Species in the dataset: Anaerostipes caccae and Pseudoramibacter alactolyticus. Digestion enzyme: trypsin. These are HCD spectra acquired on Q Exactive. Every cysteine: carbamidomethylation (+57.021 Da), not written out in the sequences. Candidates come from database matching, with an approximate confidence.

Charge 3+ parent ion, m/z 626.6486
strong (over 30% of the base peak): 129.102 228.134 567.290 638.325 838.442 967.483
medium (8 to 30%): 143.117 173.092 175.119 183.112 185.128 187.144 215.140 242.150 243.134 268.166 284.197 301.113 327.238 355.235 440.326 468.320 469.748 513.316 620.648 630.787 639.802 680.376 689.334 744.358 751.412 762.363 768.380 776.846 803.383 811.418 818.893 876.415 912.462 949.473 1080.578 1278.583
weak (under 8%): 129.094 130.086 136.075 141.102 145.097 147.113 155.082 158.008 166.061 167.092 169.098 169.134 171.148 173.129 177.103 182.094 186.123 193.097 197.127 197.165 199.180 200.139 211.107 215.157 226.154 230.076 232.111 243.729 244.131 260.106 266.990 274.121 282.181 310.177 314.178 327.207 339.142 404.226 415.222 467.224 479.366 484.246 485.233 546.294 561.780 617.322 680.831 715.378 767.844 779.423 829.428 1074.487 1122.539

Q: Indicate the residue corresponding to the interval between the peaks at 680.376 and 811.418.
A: Measured gap 131.042 versus residue mass 131.040: a match to methionine (M).

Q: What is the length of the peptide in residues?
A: 17 residues long.

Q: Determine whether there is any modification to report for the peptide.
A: Yes, the following: deamidation on N6.

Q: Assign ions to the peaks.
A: 136.075 -> imm Y; 175.119 -> y1; 193.097 -> b3-NH3(2+); 415.222 -> b8(2+); 620.648 -> precursor-H2O(3+); 630.787 -> y12-H2O(2+); 639.802 -> y12(2+); 680.376 -> y6; 680.831 -> y13-NH3(2+); 689.334 -> y13(2+); 715.378 -> b6; 811.418 -> y7; 818.893 -> y15(2+); 829.428 -> b8; 912.462 -> y8; 949.473 -> b9-NH3; 1278.583 -> y12

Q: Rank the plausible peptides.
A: KLCVVN(deam)GGHTMSAYIAR - very high

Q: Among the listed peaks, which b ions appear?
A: b6 and b8.